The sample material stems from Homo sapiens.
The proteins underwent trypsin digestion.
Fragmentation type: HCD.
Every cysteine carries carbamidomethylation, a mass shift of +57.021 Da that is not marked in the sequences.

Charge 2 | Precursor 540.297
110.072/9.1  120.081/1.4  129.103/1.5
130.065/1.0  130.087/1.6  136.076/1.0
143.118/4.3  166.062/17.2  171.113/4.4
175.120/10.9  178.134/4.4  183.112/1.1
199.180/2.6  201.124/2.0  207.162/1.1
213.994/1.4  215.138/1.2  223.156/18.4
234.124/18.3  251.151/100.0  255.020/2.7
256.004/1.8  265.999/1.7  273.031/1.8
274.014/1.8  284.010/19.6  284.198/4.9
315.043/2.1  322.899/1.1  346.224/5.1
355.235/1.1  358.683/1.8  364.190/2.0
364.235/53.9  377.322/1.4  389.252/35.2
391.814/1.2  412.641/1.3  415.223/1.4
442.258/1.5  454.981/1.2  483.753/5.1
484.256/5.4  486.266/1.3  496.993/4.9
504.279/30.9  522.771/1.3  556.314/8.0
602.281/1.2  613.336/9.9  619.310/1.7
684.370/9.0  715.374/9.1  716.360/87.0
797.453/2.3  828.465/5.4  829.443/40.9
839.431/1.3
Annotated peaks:
110.07	immonium H
175.12	y1
215.14	int(TL)
223.16	a2
251.15	b2
346.22	b3-H2O
358.68	y6²⁺
364.24	b3
389.25	y3
415.22	y7²⁺
483.75	y8²⁺
484.26	y8²⁺ M+1
486.27	y4-H2O
504.28	y4
602.28	y5-NH3
619.31	y5
716.36	y6
829.44	y7
Candidates, best first: {"LHLPDN(+0.98)TLR": "99%"}
Cleavages seen: 7 of 8; Organism: Homo sapiens; Order not shown by the fragments: T7-L8